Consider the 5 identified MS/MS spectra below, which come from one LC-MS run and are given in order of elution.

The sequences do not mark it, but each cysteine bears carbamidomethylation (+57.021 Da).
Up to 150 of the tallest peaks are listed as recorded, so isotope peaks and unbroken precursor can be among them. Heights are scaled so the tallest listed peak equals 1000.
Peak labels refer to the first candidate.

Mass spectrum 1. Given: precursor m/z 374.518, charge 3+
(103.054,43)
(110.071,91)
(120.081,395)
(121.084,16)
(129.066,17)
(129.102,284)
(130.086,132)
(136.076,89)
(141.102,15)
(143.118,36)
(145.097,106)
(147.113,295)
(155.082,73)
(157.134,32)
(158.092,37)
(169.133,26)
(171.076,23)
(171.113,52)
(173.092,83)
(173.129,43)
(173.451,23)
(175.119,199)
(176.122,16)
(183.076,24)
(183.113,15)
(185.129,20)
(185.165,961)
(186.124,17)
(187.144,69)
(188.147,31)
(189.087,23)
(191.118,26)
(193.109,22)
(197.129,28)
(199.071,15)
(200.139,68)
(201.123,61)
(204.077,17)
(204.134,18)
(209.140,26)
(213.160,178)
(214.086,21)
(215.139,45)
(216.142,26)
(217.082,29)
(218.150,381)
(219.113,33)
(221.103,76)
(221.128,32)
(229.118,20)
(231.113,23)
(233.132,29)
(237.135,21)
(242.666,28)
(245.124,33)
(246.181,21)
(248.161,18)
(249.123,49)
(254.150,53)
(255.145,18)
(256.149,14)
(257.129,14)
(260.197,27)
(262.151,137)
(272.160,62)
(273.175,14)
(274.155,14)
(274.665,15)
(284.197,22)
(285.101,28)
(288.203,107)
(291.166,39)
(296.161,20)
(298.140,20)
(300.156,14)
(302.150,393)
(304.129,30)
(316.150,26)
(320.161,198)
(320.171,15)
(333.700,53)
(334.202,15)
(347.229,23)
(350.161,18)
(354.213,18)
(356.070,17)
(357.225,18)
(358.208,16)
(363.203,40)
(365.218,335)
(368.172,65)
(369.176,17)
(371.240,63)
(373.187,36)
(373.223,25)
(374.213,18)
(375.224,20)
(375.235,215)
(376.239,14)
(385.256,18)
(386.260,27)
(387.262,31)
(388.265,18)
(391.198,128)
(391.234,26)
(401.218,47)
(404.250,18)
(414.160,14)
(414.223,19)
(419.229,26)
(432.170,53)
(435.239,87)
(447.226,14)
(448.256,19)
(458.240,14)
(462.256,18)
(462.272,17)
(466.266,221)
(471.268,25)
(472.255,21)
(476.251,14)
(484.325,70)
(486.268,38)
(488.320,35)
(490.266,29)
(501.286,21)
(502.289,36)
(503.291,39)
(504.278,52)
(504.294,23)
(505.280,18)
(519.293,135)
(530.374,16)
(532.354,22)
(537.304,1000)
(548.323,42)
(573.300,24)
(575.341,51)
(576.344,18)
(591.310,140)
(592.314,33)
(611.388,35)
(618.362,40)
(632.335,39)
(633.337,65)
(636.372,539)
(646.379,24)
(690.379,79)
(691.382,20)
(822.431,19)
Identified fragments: 110.071 imm H | 120.081 imm F | 121.084 imm F isotope | 158.092 y1-NH3+ | 175.119 y1+ | 176.122 y1+ isotope | 231.113 b2-CH4SO+ | 245.124 y2-NH3+ | 262.151 y2+ | 296.161 y5++ | 357.225 y3-H2O+ | 358.208 y3-NH3+ | 368.172 b3-CH4SO+ | 369.176 b3-CH4SO+ isotope | 414.160 b3-H2O+ | 414.223 y7++ | 432.170 b3+ | 486.268 y4-H2O+ | 504.278 y4+ | 505.280 y4+ isotope | 573.300 y5-H2O+ | 591.310 y5+ | 592.314 y5+ isotope | 690.379 y6+ | 691.382 y6+ isotope
Candidate peptides:
1. FM[Oxidation]HVSELSR	90%
Calculated mass: 1120.5335 Da | Taxon: Sulfurospirillum multivorans | Stretches of unproven order: F1-M2, E6-L7
Apparently also in the isolation window: IVATFAK (2+), giving 147.113 y1+ | 213.160 b2+ | 218.150 y2+ | 284.197 b3+ | 365.218 y3+ | 466.266 y4+ | 537.304 y5+ | 636.372 y6+

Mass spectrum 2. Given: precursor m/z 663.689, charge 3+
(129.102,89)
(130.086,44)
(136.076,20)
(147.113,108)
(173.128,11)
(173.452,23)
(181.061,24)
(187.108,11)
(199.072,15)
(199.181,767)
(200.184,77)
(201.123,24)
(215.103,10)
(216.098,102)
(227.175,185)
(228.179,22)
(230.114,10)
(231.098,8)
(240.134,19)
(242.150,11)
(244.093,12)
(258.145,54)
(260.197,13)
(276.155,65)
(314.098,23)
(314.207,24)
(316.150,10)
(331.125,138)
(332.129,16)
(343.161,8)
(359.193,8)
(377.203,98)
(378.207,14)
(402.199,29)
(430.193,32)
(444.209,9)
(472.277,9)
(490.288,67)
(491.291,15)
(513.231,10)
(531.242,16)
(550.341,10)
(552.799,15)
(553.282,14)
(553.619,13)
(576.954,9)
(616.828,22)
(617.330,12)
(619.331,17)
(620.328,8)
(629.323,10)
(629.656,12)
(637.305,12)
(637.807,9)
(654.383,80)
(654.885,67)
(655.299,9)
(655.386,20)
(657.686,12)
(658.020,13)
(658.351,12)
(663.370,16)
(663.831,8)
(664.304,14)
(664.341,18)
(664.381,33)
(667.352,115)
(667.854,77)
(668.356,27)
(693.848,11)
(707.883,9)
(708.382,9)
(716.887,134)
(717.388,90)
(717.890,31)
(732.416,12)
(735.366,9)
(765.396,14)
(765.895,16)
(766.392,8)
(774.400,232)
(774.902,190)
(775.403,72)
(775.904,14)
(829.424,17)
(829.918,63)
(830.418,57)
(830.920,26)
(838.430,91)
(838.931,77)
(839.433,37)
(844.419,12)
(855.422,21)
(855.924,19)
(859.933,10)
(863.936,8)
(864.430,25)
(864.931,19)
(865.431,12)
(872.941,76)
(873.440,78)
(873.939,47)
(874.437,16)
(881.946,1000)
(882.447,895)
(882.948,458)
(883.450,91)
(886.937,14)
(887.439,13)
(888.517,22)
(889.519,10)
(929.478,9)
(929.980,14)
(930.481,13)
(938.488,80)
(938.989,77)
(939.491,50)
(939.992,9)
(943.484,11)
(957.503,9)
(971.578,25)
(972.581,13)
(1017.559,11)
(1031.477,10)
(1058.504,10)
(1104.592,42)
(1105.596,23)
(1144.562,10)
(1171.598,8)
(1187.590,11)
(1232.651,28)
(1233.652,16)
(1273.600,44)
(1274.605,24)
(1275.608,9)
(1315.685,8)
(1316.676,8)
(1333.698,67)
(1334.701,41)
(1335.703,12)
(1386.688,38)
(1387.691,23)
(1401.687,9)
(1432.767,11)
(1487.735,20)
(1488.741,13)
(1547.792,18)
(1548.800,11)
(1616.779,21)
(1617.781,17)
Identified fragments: 129.102 y1-H2O+ | 130.086 y1-NH3+ | 147.113 y1+ | 173.128 internal IS-CO | 187.108 internal DV-CO | 199.181 a2+ | 200.184 a2+ isotope | 201.123 internal IS | 215.103 internal DV | 216.098 internal SQ | 227.175 b2+ | 228.179 b2+ isotope | 230.114 internal TQ | 231.098 internal TE | 244.093 internal QD | 258.145 y2-H2O+ | 276.155 y2+ | 314.207 b3+ | 316.150 internal DVT | 331.125 internal SQD | 332.129 internal SQD isotope | 343.161 internal QDV | 359.193 y3-H2O+ | 377.203 y3+ | 378.207 y3+ isotope | 430.193 internal SQDV | 444.209 internal ISQD | 472.277 y4-H2O+ | 490.288 y4+ | 491.291 y4+ isotope | 552.799 y9++ | 616.828 y10++ | 617.330 y10++ isotope | 619.331 y5+ | 620.328 y5+ isotope | 629.323 b11++ | 657.686 precursor-H2O+++ | 658.020 precursor-H2O+++ isotope | 658.351 precursor-H2O+++ 2nd isotope | 667.352 y11++ | 667.854 y11++ isotope | 668.356 y11++ 2nd isotope | 707.883 y12-H2O++ | 708.382 y12-H2O++ isotope | 716.887 y12++ | 717.388 y12++ isotope | 717.890 y12++ 2nd isotope | 732.416 y6+ | 765.396 y13-H2O++ | 765.895 y13-H2O++ isotope | 766.392 y13-H2O++ 2nd isotope | 774.400 y13++ | 774.902 y13++ isotope | 775.403 y13++ 2nd isotope | 775.904 y13++ 3rd isotope | 829.424 y14-H2O++ | 829.918 y14-NH3++ | 830.418 y14-NH3++ isotope | 830.920 y14-NH3++ 2nd isotope | 838.430 y14++ | 838.931 y14++ isotope | 839.433 y14++ 2nd isotope | 872.941 y15-H2O++ | 873.440 y15-H2O++ isotope | 873.939 y15-H2O++ 2nd isotope | 874.437 y15-H2O++ 3rd isotope | 881.946 y15++ | 882.447 y15++ isotope | 882.948 y15++ 2nd isotope | 883.450 y15++ 3rd isotope | 888.517 y7+ | 889.519 y7+ isotope | 929.478 y16-H2O++ | 929.980 y16-NH3++ | 930.481 y16-NH3++ isotope | 938.488 y16++ | 938.989 y16++ isotope | 939.491 y16++ 2nd isotope | 939.992 y16++ 3rd isotope | 1017.559 y8+ | 1104.592 y9+ | 1105.596 y9+ isotope | 1232.651 y10+ | 1233.652 y10+ isotope | 1315.685 y11-H2O+ | 1333.698 y11+ | 1334.701 y11+ isotope | 1335.703 y11+ 2nd isotope | 1432.767 y12+ | 1547.792 y13+ | 1548.800 y13+ isotope
Candidate peptides:
1. LISQDVTQSERLELTEK	99%
Calculated mass: 1988.0426 Da | Taxon: Sulfurospirillum multivorans | Stretches of unproven order: none

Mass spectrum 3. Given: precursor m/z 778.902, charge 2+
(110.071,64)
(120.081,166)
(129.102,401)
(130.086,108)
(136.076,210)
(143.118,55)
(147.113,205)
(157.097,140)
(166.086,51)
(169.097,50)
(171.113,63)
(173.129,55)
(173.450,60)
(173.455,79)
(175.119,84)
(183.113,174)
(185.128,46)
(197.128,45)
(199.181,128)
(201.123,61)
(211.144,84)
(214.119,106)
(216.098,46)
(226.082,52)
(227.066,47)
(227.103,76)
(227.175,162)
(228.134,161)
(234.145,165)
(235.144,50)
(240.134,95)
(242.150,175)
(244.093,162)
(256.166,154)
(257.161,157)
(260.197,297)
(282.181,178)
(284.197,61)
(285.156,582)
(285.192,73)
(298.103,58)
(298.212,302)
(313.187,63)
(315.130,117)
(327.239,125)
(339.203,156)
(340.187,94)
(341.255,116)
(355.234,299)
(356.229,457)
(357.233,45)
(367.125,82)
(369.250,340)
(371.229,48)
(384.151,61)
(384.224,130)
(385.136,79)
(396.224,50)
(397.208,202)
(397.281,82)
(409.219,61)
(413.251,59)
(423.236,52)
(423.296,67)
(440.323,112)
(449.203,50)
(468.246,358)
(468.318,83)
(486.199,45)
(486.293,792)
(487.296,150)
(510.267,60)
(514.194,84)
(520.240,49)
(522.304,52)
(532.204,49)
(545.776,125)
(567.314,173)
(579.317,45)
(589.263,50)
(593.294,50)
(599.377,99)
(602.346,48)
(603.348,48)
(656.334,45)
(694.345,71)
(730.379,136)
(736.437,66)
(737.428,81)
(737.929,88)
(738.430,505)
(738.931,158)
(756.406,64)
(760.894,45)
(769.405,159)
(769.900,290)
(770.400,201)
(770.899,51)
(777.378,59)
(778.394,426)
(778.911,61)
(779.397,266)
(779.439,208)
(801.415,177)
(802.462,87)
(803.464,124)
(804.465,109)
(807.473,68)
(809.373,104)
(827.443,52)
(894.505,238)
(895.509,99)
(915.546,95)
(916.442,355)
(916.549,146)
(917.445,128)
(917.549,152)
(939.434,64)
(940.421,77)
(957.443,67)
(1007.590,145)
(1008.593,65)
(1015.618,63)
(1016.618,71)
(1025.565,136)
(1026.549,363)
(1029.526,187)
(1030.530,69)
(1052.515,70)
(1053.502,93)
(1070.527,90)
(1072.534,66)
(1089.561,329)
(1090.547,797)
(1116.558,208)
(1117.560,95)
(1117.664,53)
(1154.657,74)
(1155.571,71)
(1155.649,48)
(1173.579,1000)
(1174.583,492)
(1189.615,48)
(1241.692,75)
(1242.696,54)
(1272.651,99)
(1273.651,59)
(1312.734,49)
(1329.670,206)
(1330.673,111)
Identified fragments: 129.102 y1-H2O+ | 130.086 y1-NH3+ | 136.076 imm Y | 147.113 y1+ | 214.119 internal GVG | 228.134 b3+ | 234.145 y2+ | 256.166 internal VGV | 257.161 a4+ | 285.156 b4+ | 313.187 internal GVGV | 356.229 a5+ | 357.233 a5+ isotope | 384.224 b5+ | 397.208 y3+ | 423.236 b6-H2O+ | 449.203 internal DAYV | 468.246 y4+ | 510.267 b7-H2O+ | 567.314 y5+ | 656.334 y13-H2O++ | 730.379 y6+ | 769.900 precursor-H2O++ | 770.400 precursor-H2O++ isotope | 770.899 precursor-H2O++ 2nd isotope | 801.415 y7+ | 916.442 y8+ | 917.445 y8+ isotope | 1029.526 y9+ | 1030.530 y9+ isotope | 1089.561 b12+ | 1116.558 y10+ | 1117.560 y10+ isotope | 1155.571 y11-H2O+ | 1173.579 y11+ | 1174.583 y11+ isotope | 1272.651 y12+ | 1273.651 y12+ isotope | 1329.670 y13+ | 1330.673 y13+ isotope
Candidate peptides:
1. AGVGVGSIDAYVAYSK	99%
Calculated mass: 1555.7882 Da | Taxon: Sulfurospirillum multivorans | Stretches of unproven order: A1-V3
Apparently also in the isolation window: LLAAVPAINDM[Oxidation]ATIK (2+), giving 227.175 b2+ | 260.197 y2+ | 298.212 b3+ | 369.250 b4+ | 468.318 b5+ | 579.317 y5+ | 694.345 y6+

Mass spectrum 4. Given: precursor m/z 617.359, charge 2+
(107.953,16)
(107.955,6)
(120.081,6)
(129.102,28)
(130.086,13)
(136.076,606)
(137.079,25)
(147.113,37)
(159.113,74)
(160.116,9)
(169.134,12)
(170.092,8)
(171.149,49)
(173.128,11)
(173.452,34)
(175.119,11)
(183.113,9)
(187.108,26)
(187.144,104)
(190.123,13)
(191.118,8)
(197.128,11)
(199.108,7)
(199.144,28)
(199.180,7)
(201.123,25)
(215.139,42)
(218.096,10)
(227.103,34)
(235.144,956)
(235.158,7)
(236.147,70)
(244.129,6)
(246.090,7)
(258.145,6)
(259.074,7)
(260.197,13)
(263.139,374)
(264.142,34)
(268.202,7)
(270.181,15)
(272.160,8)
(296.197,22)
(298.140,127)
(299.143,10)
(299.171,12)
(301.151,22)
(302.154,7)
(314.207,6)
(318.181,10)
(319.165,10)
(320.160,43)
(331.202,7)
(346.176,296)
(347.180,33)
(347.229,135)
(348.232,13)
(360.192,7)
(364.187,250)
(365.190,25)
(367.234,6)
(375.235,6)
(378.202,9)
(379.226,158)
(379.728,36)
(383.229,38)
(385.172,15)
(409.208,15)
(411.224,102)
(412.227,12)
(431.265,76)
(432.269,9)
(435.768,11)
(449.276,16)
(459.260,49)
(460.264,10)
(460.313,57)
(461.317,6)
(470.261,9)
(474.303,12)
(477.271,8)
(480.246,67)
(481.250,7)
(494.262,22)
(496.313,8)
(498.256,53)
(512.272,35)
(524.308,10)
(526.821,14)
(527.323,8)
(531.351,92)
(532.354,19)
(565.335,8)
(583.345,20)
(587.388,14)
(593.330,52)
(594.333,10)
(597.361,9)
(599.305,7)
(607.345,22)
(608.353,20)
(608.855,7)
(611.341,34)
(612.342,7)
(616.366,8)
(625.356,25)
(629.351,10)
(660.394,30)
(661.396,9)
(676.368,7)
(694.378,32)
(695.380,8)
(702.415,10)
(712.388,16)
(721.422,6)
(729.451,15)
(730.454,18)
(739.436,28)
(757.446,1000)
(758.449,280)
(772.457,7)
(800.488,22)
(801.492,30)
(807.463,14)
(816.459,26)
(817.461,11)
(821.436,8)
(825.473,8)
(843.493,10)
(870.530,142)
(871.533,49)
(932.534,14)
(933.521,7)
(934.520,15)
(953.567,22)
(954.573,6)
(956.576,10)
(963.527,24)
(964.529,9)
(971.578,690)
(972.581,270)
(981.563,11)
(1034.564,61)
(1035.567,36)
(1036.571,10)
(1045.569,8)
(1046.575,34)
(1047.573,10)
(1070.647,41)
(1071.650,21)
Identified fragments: 129.102 y1-H2O+ | 130.086 y1-NH3+ | 136.076 imm Y | 137.079 imm Y isotope | 147.113 y1+ | 173.128 internal VT-CO | 183.113 internal VT-H2O | 187.144 internal TL-CO | 197.128 internal TL-H2O | 199.108 internal PE-CO | 201.123 internal VT | 215.139 internal TL | 227.103 internal PE | 235.144 a2+ | 236.147 a2+ isotope | 260.197 y2+ | 263.139 b2+ | 264.142 b2+ isotope | 272.160 internal AIS | 296.197 internal VTL-H2O | 298.140 internal PEA | 299.143 internal PEA isotope | 314.207 internal VTL | 346.176 b3-H2O+ | 347.180 b3-H2O+ isotope | 347.229 y3+ | 348.232 y3+ isotope | 364.187 b3+ | 365.190 b3+ isotope | 379.226 y7++ | 379.728 y7++ isotope | 411.224 internal LPEA | 412.227 internal LPEA isotope | 435.768 y8++ | 449.276 a4+ | 459.260 b4-H2O+ | 460.264 b4-H2O+ isotope | 460.313 y4+ | 461.317 y4+ isotope | 477.271 b4+ | 498.256 internal PEAIS | 526.821 y10-H2O++ | 527.323 y10-H2O++ isotope | 531.351 y5+ | 532.354 y5+ isotope | 611.341 internal PEAISL | 612.342 internal PEAISL isotope | 660.394 y6+ | 661.396 y6+ isotope | 739.436 y7-H2O+ | 757.446 y7+ | 758.449 y7+ isotope | 870.530 y8+ | 871.533 y8+ isotope | 953.567 y9-H2O+ | 954.573 y9-H2O+ isotope | 971.578 y9+ | 972.581 y9+ isotope | 1070.647 y10+ | 1071.650 y10+ isotope
Candidate peptides:
1. YVTLPEAISLK	99%
Calculated mass: 1232.7016 Da | Stretches of unproven order: none

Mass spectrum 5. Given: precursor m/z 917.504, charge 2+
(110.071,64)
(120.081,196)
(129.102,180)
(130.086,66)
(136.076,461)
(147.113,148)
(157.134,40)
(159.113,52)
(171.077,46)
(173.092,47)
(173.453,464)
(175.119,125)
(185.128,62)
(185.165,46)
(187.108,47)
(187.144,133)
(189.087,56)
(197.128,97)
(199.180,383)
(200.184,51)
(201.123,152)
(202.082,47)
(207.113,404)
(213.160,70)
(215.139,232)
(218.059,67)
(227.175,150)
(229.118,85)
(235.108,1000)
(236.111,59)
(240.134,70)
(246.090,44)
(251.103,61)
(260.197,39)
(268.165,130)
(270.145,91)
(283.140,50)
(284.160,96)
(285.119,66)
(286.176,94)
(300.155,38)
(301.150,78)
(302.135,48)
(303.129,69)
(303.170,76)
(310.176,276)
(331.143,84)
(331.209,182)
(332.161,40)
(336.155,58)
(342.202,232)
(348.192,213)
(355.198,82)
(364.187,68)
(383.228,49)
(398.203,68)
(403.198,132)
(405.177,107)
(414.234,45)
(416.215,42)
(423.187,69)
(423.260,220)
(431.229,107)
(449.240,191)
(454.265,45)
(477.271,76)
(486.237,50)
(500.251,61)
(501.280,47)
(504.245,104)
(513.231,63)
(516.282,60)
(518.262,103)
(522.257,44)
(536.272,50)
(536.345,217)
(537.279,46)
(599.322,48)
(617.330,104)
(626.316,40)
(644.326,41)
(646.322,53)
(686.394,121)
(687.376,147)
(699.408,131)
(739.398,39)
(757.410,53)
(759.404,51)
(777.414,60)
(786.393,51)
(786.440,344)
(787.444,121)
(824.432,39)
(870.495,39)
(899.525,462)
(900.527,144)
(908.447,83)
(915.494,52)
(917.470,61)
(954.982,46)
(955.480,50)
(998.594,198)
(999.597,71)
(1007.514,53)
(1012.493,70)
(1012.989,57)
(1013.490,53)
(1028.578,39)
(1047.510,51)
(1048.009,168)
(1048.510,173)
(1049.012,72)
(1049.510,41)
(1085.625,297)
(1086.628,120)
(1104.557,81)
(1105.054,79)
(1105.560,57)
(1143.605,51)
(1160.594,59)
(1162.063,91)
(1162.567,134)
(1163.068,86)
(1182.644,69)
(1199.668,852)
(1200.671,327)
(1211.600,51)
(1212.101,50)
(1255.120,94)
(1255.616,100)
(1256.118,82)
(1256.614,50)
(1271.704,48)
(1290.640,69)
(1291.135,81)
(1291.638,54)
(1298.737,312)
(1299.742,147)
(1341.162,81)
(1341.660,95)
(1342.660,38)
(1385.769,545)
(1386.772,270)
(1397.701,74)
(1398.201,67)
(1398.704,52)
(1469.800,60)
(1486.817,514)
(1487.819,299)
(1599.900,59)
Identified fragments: 129.102 y1-H2O+ | 130.086 y1-NH3+ | 136.076 imm Y | 147.113 y1+ | 157.134 internal AI-CO | 159.113 internal SV-CO | 171.077 internal TS-H2O | 185.128 internal AI | 185.165 internal VI-CO | 187.108 internal SV | 187.144 internal IT-CO | 189.087 internal TS | 197.128 internal IT-H2O | 199.180 internal LL-CO | 200.184 internal LL-CO isotope | 201.123 internal IS | 202.082 internal NS | 207.113 a2+ | 213.160 internal VI | 215.139 internal IT | 227.175 internal LL | 235.108 b2+ | 236.111 b2+ isotope | 251.103 internal SY | 268.165 internal AIT-H2O | 283.140 internal SVN-H2O | 286.176 internal AIT | 301.150 internal SVN | 310.176 y2+ | 348.192 b3+ | 364.187 internal ISY | 414.234 internal NSVI | 423.260 y3+ | 431.229 b4-H2O+ | 449.240 b4+ | 477.271 internal ISYL | 518.262 b5-H2O+ | 536.272 b5+ | 536.345 y4+ | 617.330 b6-H2O+ | 699.408 y5+ | 786.440 y6+ | 787.444 y6+ isotope | 899.525 y7+ | 900.527 y7+ isotope | 998.594 y8+ | 999.597 y8+ isotope | 1085.625 y9+ | 1086.628 y9+ isotope | 1182.644 y10-NH3+ | 1199.668 y10+ | 1200.671 y10+ isotope | 1298.737 y11+ | 1299.742 y11+ isotope | 1385.769 y12+ | 1386.772 y12+ isotope | 1469.800 y13-NH3+ | 1486.817 y13+ | 1487.819 y13+ isotope | 1599.900 y14+
Candidate peptides:
1. YAITSVNSVISYLLYK	99%
Calculated mass: 1832.9924 Da | Taxon: Sulfurospirillum multivorans | Stretches of unproven order: Y1-A2

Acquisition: Species listed for the study: Sulfurospirillum multivorans and Sulfurospirillum cavolei NBRC 109482. Sample details: material: cells; extract: crude extract, short SDS gel cleanup. The peptides result from digestion with trypsin. Spectra were acquired by HCD fragmentation; the instrument was Orbitrap Fusion.